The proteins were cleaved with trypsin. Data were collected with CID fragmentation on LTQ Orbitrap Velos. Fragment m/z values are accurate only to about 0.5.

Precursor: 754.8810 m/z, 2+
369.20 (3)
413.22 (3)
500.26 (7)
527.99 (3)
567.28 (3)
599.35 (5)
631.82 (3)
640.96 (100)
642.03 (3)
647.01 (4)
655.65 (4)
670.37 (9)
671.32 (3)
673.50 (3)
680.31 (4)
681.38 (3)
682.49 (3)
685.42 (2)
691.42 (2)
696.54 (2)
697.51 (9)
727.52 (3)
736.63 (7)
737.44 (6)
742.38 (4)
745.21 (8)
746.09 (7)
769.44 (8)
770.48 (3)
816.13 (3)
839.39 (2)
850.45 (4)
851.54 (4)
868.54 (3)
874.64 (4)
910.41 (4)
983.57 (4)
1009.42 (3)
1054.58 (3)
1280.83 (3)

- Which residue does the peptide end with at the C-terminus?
  That is arginine (R).

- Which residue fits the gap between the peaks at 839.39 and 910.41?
  Taking the difference yields 71.02, in agreement with alanine (A), residue mass 71.04.

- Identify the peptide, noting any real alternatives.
  #1 DIPEADVVAVMGHR, near certain

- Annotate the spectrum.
  y12++: 640.96
y13++: 697.51
y6: 670.37
y7: 769.44
y4: 500.26
y5: 599.35
y8-NH3: 851.54
y9: 983.57
y8-H2O: 850.45
b9: 910.41
b10: 1009.42
y8: 868.54
y7 isotope: 770.48
y3: 369.20
y10: 1054.58
y10++: 527.99
y6 isotope: 671.32
b8: 839.39

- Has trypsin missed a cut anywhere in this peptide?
  The peptide contains none.

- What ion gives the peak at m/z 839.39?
  The ion b8 accounts for m/z 839.39: the first 8 residues (DIPEADVV), charge 1+.